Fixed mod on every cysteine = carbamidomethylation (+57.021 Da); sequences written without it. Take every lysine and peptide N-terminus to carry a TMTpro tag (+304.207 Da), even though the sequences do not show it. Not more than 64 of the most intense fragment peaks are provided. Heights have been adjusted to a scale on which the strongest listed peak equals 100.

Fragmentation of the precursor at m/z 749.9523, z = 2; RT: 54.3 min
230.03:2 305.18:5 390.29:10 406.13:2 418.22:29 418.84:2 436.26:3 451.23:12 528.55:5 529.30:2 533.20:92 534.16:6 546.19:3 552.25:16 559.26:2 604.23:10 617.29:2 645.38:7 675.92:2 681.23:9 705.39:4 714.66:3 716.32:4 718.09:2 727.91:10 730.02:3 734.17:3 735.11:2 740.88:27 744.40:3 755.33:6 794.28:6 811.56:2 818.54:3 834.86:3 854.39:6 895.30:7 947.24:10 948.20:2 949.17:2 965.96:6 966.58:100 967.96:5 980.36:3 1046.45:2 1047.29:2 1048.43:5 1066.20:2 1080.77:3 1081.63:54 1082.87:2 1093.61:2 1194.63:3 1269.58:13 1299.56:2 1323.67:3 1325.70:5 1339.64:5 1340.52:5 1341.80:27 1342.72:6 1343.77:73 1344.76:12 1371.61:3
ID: IN[Deamidated]ATLETK (99%)
Chemical formula: C54[13C]14H117N11[15N]4O21; Intensity explained: 59%; Cleavages seen: 7 of 7; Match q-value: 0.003
Ion assignments:
- a1, 390.29
- b1, 418.22
- y1, 451.23
- b2, 533.20
- y2, 552.25
- b3, 604.23
- y3, 681.23
- b4, 705.39
- prec-H2O++, 740.88
- y4, 794.28
- b5, 818.54
- y5, 895.30
- b6, 947.24
- b6 M+1, 948.20
- y6, 966.58
- b7, 1048.43
- y7, 1081.63

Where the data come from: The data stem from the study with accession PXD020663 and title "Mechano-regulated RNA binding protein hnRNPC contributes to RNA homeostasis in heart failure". Sample origin: Homo sapiens. The digestion used trypsin. Instrument: Orbitrap Fusion Lumos; fragmentation: CID. Fragment tolerance: 0.5 m/z.